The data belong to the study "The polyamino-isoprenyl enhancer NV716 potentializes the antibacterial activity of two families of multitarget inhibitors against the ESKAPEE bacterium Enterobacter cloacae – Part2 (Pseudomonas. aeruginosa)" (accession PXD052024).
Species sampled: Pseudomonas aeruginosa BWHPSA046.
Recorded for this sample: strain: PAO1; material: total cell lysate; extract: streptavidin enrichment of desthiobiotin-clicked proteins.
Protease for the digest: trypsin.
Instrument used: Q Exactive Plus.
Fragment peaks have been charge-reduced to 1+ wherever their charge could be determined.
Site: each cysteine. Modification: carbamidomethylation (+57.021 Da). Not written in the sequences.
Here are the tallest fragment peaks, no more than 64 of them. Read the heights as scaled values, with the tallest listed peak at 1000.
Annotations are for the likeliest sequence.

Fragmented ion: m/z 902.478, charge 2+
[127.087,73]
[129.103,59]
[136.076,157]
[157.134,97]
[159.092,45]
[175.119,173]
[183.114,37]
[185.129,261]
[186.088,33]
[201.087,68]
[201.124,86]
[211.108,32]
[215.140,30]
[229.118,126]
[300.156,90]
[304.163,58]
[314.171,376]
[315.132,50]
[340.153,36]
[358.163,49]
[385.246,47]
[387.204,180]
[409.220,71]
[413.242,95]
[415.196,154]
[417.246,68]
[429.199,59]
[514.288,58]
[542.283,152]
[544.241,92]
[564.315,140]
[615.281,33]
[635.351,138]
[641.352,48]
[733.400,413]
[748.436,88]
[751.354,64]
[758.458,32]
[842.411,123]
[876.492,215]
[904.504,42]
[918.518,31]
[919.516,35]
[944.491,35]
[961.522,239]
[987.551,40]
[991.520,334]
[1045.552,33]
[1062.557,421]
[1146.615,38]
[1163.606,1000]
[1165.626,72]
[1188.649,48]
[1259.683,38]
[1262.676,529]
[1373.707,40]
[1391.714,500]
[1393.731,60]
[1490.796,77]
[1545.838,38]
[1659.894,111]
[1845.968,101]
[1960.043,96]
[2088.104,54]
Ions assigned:
175.119 y1
304.163 y2
417.246 y3
564.315 y4
635.351 y5
748.436 y6
876.492 y7
991.520 y8
1062.557 y9
1163.606 y10
1262.676 y11
1391.714 y12
1490.796 y13
185.129 b2
314.171 b3
413.242 b4
542.283 b5
641.352 b6
1373.707 y12-H2O
157.134 a2
385.246 a4
514.288 a5
183.114 internal-VT-H2O
201.087 internal-AE
201.124 internal-VT
211.108 internal-EV-H2O
229.118 internal-EV
300.156 internal-AEV
315.132 internal-ADQ
340.153 internal-EVE-H2O
358.163 internal-EVE
429.199 internal-AEVE
Likeliest peptide: LAEVEVTADQLAFLER
Confidence in the match: 0.99
Bonds covered: 14 of 15
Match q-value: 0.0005
Protein match: Nicotinate phosphoribosyltransferase 1 (pncB1, Q9HUP4)
Residues: 63-78
Taxon: Pseudomonas aeruginosa
Precursor neutral mass: 1802.941 Da
Order taken from the database: L1-A2